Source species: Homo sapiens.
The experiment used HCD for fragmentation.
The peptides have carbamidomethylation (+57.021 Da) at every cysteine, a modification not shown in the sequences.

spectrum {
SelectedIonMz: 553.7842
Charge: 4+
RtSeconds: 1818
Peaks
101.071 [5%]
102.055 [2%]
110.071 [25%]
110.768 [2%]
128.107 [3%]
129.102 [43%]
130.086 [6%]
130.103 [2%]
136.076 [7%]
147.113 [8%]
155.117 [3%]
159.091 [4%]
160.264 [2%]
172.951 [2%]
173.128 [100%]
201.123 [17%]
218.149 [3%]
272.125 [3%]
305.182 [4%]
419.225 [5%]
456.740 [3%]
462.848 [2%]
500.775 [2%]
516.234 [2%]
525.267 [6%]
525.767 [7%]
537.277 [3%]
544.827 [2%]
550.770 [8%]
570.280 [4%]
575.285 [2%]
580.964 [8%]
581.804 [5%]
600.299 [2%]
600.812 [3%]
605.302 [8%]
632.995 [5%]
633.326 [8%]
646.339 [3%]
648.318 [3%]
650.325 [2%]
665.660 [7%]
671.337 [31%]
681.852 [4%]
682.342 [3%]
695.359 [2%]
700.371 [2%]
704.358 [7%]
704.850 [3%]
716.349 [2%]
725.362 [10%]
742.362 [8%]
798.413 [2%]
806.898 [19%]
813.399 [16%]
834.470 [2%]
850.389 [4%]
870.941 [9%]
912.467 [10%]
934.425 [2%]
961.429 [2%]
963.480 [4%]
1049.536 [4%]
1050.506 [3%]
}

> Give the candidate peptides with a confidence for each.
TVDGVKYSAELHVAHWNSAK
Confidence in the match: 99%
Other candidates: none close

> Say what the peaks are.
[(102.06, "immonium E"), (110.07, "immonium H"), (129.10, "y1-H2O"), (130.09, "y1-NH3"), (136.08, "immonium Y"), (147.11, "y1"), (159.09, "immonium W"), (173.13, "a2"), (201.12, "b2"), (218.15, "y2"), (272.13, "int(VDG)"), (305.18, "y3"), (419.23, "y4"), (456.74, "y8²⁺"), (525.27, "y9²⁺"), (525.77, "b10²⁺"), (580.96, "y15³⁺"), (581.80, "y10²⁺"), (605.30, "y5"), (633.00, "y17³⁺"), (633.33, "y17³⁺ M+1"), (646.34, "y11²⁺"), (665.66, "b18³⁺"), (671.34, "y18³⁺"), (681.85, "y12²⁺"), (700.37, "b13²⁺"), (704.36, "y19³⁺"), (716.35, "y13-H2O²⁺"), (725.36, "y13²⁺"), (742.36, "y6"), (806.90, "y14²⁺"), (813.40, "y7"), (870.94, "y15²⁺"), (912.47, "y8"), (1049.54, "y9"), (1050.51, "b10")]

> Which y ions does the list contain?
y1, y2, y3, y4, y5, y6, y7, y8, y9, y10, y11, y12, y13, y14, y15, y17, y18 and y19.

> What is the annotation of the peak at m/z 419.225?
The peak at m/z 419.225 comes from y4, that is, the last 4 residues (NSAK), charge 1+.

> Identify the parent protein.
Carbonic anhydrase 1 (CA1, P00915), residues 109 to 128.